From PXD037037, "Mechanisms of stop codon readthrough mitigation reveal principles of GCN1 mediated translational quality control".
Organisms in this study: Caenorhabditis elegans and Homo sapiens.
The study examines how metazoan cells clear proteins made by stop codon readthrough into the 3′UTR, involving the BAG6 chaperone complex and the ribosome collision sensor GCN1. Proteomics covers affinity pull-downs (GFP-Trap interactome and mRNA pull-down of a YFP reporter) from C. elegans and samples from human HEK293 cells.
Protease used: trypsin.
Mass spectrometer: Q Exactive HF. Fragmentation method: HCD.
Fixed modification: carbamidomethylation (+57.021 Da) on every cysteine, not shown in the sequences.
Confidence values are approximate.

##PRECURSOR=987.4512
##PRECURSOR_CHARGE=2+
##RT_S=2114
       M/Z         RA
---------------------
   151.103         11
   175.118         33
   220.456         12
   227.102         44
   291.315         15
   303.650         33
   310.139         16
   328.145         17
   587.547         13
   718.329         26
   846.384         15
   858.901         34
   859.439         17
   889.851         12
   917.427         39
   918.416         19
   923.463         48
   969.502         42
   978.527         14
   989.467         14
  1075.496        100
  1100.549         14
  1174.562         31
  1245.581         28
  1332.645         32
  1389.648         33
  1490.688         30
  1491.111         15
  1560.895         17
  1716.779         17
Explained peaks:
175.118 → y1
718.329 → y6
846.384 → y7
917.427 → y8
1075.496 → y10
1174.562 → y11
1245.581 → y12
1332.645 → y13
1389.648 → y14
1490.688 → y15
1716.779 → y17
858.901 → y17++
227.102 → int(EP)
ID: GAEPETGSAVSAAQCQGPTR (99%)
PTMs: only the fixed ones
Monoisotopic mass: 1972.8909 Da
Intensity explained: 58%
Bond coverage: 11 of 19
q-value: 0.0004
Source protein: Isoform 2 of Translation initiation factor eIF2B subunit delta (EIF2B4, Q9UI10-2)
Location: 76-95
Taxon: Homo sapiens
Observed mass: 1972.888 Da
Order taken from the database: G1-E3, P4-E5, S11-A12, C15-T19